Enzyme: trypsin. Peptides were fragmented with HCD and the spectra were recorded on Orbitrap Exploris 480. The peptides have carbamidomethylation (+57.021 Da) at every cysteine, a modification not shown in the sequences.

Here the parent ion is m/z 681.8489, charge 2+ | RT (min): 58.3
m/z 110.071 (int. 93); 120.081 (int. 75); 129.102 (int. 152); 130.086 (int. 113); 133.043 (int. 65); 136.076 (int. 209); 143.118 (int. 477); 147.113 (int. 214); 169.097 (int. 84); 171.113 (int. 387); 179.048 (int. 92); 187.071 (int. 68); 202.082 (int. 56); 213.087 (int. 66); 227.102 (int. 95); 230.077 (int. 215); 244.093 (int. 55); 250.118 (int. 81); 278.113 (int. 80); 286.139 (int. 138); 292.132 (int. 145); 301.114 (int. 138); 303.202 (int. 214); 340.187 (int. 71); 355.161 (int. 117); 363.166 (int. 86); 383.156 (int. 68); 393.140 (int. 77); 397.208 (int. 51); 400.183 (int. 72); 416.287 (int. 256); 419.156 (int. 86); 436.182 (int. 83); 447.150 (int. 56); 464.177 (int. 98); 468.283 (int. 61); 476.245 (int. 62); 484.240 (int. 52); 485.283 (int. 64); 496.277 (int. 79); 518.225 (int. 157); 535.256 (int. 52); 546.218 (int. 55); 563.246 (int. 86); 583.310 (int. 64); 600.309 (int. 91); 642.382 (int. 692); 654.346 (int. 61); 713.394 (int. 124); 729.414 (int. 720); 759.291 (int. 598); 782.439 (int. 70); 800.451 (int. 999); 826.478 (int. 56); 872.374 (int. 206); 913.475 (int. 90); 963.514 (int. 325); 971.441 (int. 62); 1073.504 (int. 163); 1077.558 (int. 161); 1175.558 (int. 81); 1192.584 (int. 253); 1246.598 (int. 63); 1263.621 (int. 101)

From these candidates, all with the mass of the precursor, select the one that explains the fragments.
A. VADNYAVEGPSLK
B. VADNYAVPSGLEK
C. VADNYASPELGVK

Candidate C, VADNYASPELGVK. Matching b and y ions: 11 for A, 11 for B and 14 for C.

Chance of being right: 99%
Ion assignments:
ion	m/z
y1-H2O+	129.102
y1-NH3+	130.086
immonium Y	136.076
a2+	143.118
y1+	147.113
b2+	171.113
int. AD	187.071
int. DN-CO	202.082
int. PE	227.102
int. DN	230.077
int. NY-CO	250.118
int. NY	278.113
b3+	286.139
int. ADN	301.114
y3+	303.202
int. PEL	340.187
b4-NH3+	383.156
int. DNY	393.140
int. PELG	397.208
b4+	400.183
y4+	416.287
int. NYAS	436.182
int. ADNY	464.177
int. PELGV	496.277
b5-NH3+	546.218
b5+	563.246
y6+	642.382
y7+	729.414
y8-H2O+	782.439
y8+	800.451
y9+	963.514
y10+	1077.558
y11-NH3+	1175.558
y11+	1192.584
y12-NH3+	1246.598
y12+	1263.621